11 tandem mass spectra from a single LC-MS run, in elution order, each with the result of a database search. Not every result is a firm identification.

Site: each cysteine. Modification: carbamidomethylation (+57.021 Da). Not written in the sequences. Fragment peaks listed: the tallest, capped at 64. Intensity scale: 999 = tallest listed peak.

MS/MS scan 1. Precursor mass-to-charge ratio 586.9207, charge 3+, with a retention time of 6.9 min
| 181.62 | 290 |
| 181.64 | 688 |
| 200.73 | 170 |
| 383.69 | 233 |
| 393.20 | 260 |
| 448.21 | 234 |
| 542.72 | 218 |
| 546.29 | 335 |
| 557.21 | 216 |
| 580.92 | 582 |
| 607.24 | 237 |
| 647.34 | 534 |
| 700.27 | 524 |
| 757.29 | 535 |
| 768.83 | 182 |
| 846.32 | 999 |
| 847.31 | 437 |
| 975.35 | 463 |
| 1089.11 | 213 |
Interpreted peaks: 546.29 (y5), 647.34 (y6), 846.32 (b7), 975.35 (b8), 607.24 (b10++), 700.27 (b12++), 757.29 (b13++), 383.69 (y7-H2O++), 448.21 (y8-H2O++), 580.92 (precursor-H2O+++)
Sequences that fit:
#1 DQDRESDEHTADNVK	0.90
Observed mass: 1757.740 Da; Residues the ladder does not order: D1-D7, A11-D12, V14-K15

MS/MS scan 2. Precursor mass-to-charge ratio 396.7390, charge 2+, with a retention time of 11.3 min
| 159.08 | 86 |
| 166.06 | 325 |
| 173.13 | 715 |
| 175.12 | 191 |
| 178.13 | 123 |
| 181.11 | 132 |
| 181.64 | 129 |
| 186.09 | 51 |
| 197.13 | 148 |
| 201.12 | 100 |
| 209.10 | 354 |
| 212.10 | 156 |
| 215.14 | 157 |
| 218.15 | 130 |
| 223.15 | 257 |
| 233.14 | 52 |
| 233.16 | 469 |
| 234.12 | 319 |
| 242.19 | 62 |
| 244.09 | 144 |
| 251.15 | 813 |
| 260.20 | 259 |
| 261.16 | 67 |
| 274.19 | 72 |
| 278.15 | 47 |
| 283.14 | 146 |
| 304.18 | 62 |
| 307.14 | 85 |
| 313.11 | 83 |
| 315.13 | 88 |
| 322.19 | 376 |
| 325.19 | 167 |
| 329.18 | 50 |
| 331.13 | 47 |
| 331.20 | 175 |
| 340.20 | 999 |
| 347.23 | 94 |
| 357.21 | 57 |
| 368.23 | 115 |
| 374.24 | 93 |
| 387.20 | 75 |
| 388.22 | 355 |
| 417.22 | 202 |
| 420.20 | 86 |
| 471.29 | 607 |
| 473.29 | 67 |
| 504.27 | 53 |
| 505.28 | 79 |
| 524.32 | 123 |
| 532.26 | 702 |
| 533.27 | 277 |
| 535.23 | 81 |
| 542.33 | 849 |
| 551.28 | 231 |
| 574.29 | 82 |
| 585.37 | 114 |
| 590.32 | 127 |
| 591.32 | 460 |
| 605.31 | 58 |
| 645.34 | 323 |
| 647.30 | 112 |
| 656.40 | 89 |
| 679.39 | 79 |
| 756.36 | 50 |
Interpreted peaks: 260.20 (y2), 374.24 (y3), 471.29 (y4), 542.33 (y5), 679.39 (y6), 340.20 (y6++), 251.15 (b2), 322.19 (b3), 242.19 (y2-H2O), 357.21 (y3-NH3), 233.14 (b2-H2O), 304.18 (b3-H2O), 223.15 (a2), 283.14 (int APN), 325.19 (int PNL), 420.20 (int HAPN)
Sequences that fit:
#1 LHAPNLK	0.99
Observed mass: 791.463 Da; Residues the ladder does not order: L6-K7

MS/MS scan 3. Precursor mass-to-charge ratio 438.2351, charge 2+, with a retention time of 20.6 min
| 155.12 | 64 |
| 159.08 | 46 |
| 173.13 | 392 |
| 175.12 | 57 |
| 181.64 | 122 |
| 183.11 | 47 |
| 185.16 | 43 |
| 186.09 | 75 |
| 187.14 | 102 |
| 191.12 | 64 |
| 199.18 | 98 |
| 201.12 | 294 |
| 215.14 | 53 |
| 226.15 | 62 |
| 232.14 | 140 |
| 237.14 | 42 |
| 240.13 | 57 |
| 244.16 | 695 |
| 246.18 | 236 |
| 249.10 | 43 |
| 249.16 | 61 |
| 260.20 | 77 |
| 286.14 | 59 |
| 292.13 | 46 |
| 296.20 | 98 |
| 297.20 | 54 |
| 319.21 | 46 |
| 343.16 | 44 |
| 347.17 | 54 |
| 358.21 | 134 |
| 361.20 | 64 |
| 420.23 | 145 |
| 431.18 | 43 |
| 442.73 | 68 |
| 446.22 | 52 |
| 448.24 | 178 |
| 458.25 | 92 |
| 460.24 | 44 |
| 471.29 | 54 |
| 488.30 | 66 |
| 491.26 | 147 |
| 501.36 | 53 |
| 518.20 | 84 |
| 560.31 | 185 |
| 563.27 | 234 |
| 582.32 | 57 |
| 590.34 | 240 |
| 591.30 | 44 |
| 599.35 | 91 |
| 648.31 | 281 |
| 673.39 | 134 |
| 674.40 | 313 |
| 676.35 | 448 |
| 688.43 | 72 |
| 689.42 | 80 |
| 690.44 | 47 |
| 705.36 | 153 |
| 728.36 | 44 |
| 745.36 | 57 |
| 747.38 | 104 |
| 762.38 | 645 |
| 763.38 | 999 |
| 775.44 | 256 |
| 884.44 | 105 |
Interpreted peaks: 260.20 (y2), 420.23 (y3), 491.26 (y4), 590.34 (y5), 705.36 (y6), 762.38 (y7), 286.14 (b3), 745.36 (y7-NH3)
Sequences that fit:
#1 IGDVACLK	0.99
Observed mass: 874.456 Da; Residues the ladder does not order: L7-K8
Probable second peptide in the scan: LSLDSDVK (2+, m/z 438.74): 201.12 (b2), 448.24 (y4), 563.27 (y5), 676.35 (y6), 763.38 (y7)

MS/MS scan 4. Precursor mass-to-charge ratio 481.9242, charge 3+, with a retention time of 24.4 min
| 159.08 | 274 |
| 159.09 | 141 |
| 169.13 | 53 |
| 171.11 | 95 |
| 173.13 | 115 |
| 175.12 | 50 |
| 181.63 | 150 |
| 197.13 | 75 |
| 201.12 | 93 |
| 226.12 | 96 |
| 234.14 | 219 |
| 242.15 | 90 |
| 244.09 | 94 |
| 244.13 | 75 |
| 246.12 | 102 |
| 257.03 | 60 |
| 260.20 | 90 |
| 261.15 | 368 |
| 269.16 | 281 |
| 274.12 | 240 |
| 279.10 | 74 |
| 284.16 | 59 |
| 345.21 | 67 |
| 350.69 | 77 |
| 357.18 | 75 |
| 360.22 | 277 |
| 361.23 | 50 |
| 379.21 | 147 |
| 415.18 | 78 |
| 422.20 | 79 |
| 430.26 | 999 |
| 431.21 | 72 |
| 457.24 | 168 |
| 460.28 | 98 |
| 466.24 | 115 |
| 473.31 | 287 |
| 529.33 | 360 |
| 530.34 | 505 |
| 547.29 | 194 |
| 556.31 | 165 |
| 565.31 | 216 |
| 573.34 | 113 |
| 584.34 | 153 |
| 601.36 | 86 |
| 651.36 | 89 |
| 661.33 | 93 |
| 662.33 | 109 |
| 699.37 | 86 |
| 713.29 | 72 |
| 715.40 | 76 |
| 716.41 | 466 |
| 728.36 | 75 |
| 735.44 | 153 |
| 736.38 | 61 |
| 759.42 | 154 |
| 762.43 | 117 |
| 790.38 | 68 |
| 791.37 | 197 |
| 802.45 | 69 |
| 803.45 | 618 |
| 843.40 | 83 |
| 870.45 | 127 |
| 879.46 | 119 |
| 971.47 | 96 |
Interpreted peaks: 261.15 (y2), 360.22 (y3), 473.31 (y4), 601.36 (y5), 716.41 (y6), 879.46 (y7), 242.15 (b2), 379.21 (b3), 466.24 (b4), 565.31 (b5), 728.36 (b6), 843.40 (b7), 422.20 (b7++), 971.47 (b8), 244.13 (y2-NH3), 584.34 (y5-NH3), 699.37 (y6-NH3), 547.29 (b5-H2O), 357.18 (int DQL)
Sequences that fit:
#1 IQHSVYDQLVNK	0.99
Observed mass: 1442.751 Da; Residues the ladder does not order: I1-Q2, N11-K12

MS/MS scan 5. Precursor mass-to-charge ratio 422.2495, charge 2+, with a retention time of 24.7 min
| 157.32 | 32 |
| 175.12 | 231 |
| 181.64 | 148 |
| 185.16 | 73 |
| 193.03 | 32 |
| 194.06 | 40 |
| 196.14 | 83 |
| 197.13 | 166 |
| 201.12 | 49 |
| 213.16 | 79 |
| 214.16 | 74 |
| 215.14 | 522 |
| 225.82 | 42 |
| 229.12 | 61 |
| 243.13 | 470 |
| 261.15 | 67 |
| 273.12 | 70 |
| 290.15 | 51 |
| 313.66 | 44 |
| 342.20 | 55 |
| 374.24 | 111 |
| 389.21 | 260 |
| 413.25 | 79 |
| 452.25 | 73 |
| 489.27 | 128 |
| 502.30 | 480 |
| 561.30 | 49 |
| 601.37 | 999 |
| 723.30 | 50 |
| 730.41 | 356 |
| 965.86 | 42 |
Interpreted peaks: 175.12 (y1), 290.15 (y2), 389.21 (y3), 502.30 (y4), 601.37 (y5), 730.41 (y6), 243.13 (b2), 342.20 (b3), 273.12 (y2-NH3), 215.14 (a2), 413.25 (precursor-H2O++), 185.16 (int VI-CO), 201.12 (int EV-CO), 213.16 (int VI), 229.12 (int EV)
Sequences that fit:
#1 LEVIVDR	0.99
Observed mass: 842.484 Da; Residues the ladder does not order: none

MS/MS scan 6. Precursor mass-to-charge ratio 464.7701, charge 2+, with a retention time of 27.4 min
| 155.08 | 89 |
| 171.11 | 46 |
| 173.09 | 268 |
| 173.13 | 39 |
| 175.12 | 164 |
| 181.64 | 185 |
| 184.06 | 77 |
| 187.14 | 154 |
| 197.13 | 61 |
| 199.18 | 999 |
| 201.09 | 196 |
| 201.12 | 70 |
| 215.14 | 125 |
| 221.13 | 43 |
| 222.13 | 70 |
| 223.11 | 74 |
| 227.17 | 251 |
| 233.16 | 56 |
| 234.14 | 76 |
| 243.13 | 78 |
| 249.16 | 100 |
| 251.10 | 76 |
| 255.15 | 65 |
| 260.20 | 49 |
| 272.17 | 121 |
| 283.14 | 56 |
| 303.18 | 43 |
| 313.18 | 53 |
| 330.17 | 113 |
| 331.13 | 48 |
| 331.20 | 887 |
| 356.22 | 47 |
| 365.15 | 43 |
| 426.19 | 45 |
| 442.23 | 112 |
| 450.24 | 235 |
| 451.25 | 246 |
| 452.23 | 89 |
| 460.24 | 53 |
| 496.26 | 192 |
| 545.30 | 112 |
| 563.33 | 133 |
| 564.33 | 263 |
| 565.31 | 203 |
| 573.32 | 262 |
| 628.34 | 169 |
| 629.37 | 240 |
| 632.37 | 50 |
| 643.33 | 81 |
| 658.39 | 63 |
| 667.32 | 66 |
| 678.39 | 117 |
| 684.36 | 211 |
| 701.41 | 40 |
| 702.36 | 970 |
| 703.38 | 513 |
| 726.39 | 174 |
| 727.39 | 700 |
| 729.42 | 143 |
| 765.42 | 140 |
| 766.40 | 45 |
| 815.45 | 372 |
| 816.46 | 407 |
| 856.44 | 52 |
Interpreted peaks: 234.14 (y2), 331.20 (y3), 460.24 (y4), 573.32 (y5), 702.36 (y6), 815.45 (y7), 227.17 (b2), 356.22 (b3), 313.18 (y3-H2O), 442.23 (y4-H2O), 684.36 (y6-H2O), 199.18 (a2)
Sequences that fit:
#1 LLELEPSK	0.99
Observed mass: 927.526 Da; Residues the ladder does not order: S7-K8

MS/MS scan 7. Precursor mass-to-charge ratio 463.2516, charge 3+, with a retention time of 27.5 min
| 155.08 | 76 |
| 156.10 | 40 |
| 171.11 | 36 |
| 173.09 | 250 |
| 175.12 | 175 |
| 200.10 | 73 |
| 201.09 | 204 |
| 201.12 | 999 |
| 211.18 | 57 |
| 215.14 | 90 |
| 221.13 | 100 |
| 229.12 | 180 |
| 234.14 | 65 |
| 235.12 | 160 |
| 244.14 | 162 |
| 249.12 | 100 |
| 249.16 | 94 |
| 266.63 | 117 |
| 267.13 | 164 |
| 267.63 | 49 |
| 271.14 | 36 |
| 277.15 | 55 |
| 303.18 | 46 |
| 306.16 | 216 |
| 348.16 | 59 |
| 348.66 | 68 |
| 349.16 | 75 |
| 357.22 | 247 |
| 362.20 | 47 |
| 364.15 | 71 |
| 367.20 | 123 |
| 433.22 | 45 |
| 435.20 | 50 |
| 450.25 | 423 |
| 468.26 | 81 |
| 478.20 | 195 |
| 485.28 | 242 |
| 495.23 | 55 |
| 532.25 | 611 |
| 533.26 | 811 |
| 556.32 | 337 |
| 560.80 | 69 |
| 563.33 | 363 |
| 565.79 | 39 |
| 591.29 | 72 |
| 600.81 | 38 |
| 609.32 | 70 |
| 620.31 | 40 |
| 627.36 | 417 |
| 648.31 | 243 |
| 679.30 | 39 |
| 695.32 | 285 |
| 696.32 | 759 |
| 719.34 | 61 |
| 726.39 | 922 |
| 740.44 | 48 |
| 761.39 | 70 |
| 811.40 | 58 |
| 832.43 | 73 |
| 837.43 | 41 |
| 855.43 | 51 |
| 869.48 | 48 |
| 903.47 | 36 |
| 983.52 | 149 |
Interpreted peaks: 175.12 (y1), 556.32 (y5), 609.32 (y10++), 171.11 (b2), 478.20 (b4), 591.29 (b5), 719.34 (b6), 832.43 (b7), 600.81 (y10-NH3++)
Sequences that fit:
#1 IGCFIQIPNLGR	0.75
#2 none of these	0.25
Observed mass: 1386.733 Da

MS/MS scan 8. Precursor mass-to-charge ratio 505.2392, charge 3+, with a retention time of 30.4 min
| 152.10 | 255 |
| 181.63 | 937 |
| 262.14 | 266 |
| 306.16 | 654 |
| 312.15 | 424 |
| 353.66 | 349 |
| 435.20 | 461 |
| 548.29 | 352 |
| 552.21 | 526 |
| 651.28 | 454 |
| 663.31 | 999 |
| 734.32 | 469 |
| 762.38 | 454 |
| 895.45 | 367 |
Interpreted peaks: 306.16 (y2), 435.20 (y3), 548.29 (y4), 663.31 (y5), 762.38 (y6), 552.21 (b5), 651.28 (b6), 734.32 (b7-H2O)
Sequences that fit:
#1 DNAHNVTVDLEMR	0.99
Observed mass: 1512.696 Da; Residues the ladder does not order: D1-N5, M12-R13

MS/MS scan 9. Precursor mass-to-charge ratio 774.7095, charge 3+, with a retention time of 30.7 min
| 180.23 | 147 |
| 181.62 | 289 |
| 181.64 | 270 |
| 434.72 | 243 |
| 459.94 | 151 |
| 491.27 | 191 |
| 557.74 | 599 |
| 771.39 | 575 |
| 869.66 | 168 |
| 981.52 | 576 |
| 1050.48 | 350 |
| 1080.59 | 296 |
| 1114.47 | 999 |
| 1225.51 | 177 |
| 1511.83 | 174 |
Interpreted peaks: 1114.47 (y9), 557.74 (y9++), 771.39 (b7), 434.72 (b8++), 981.52 (b9), 491.27 (b9++), 1080.59 (b10), 1050.48 (y9-CH4SO), 1225.51 (y10-NH3)
Sequences that fit:
#1 KPESISEPLVQPDYTM[Oxidation]ESQK	0.90
Observed mass: 2321.107 Da; Residues the ladder does not order: K1-E7, P12-K20

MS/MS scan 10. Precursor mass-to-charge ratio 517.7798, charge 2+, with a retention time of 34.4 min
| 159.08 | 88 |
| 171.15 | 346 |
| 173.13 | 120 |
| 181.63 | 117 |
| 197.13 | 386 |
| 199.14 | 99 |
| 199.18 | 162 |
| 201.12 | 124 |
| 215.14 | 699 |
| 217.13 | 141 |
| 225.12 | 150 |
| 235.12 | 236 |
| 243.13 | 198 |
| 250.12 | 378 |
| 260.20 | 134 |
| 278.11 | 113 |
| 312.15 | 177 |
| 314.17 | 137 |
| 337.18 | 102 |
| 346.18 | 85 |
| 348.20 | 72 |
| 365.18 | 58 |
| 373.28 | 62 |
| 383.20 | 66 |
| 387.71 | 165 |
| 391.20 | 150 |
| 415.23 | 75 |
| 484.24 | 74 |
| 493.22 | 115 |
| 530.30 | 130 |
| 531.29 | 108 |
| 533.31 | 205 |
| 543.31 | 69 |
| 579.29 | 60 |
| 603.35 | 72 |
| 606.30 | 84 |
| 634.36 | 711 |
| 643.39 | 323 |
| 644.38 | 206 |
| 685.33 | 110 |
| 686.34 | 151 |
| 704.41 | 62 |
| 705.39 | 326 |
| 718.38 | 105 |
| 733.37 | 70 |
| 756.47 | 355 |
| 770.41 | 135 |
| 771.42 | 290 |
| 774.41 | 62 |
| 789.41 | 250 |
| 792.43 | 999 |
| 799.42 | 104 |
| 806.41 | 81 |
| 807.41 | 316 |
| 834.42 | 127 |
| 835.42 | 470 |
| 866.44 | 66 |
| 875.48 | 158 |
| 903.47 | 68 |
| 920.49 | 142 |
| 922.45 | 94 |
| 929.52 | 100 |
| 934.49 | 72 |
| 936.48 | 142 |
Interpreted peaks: 260.20 (y2), 373.28 (y3), 533.31 (y4), 634.36 (y5), 705.39 (y6), 792.43 (y7), 243.13 (b2), 774.41 (y7-H2O), 387.71 (y7-H2O++), 225.12 (b2-H2O), 312.15 (b3-H2O), 484.24 (b5-H2O), 215.14 (a2)
Sequences that fit:
#1 ELSATCLLK	0.99
Observed mass: 1033.545 Da; Residues the ladder does not order: E1-L2, L8-K9
Probable second peptide in the scan: VVDLLM[Oxidation]GGGR (2+, m/z 516.78): 199.14 (b2), 314.17 (b3), 346.18 (y4), 493.22 (y5), 606.30 (y6), 834.42 (y8)

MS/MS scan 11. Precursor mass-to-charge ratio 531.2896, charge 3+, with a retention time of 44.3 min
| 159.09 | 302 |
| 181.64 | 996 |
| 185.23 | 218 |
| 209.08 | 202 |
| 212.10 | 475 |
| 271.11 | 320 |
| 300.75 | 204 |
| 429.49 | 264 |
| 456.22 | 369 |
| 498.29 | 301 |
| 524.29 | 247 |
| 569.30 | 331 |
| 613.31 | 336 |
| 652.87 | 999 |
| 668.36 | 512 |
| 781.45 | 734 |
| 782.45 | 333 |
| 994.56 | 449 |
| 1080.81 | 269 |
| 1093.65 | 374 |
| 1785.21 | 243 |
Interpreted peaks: 456.22 (y4), 569.30 (y5), 668.36 (y6), 781.45 (y7), 994.56 (y9), 1093.65 (y10), 652.87 (y12++), 212.10 (int PN), 159.09 (imm. W)
Sequences that fit:
#1 WTPNVNVLVLHGDK	0.99
Observed mass: 1590.847 Da; Residues the ladder does not order: W1-T2, P3-N4, N6-V7, H11-K14

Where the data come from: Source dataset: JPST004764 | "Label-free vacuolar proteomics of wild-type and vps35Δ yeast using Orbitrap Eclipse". The analysed material came from Saccharomyces cerevisiae. Vacuole isolation from stationary-phase cells; digestion with the Preomics iST kit; label-free DDA on an Orbitrap Eclipse with FAIMS (-45/-65 V); Proteome Discoverer search against UniProt yeast, 1% FDR. The digestion used trypsin. Measured on Orbitrap Eclipse (HCD).